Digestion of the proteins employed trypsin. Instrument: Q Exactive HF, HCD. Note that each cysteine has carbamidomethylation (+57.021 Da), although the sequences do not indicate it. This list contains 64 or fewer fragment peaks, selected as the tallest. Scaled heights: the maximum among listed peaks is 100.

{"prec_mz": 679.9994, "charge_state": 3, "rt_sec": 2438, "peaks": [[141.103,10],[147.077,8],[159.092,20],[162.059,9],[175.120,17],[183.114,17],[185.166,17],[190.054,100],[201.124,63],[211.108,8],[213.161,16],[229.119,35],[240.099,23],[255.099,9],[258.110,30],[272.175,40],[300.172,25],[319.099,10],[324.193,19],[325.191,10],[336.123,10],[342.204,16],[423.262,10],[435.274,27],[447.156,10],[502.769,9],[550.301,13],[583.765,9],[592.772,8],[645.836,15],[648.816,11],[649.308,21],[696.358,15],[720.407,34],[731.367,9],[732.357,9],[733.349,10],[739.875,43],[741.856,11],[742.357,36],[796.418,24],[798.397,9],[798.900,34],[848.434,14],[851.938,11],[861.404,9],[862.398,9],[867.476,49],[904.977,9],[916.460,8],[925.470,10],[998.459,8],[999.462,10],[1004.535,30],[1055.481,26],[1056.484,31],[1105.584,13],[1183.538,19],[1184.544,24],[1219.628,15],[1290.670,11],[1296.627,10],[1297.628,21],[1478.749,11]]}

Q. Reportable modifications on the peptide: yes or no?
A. Reportable modification: yes; acetylation on the N-terminus and oxidation on M1.

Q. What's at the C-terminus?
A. It is arginine (R).

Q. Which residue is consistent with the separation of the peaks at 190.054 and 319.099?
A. The interval measures 129.045 and matches glutamate (E), residue mass 129.043.

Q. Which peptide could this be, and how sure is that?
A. (ac)-M(ox)EQLSTANTHFAVDLFR (99%)

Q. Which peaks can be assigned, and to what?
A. {"162.059": "a1", "175.120": "y1", "183.114": "int LS-H2O", "190.054": "b1", "201.124": "int LS", "229.119": "int DL", "240.099": "int EQ-H2O", "255.099": "b2-CH4SO", "258.110": "int EQ", "319.099": "b2", "325.191": "y5^2+", "435.274": "y3", "447.156": "b3", "502.769": "y8^2+", "550.301": "y4", "645.836": "y11^2+", "696.358": "y12^2+", "720.407": "y6", "731.367": "y13-NH3^2+", "739.875": "y13^2+", "796.418": "y14^2+", "851.938": "y15-NH3^2+", "867.476": "y7", "916.460": "y16-NH3^2+", "1004.535": "y8", "1105.584": "y9", "1219.628": "y10", "1290.670": "y11", "1478.749": "y13"}

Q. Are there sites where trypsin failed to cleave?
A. Missed cleavages: none.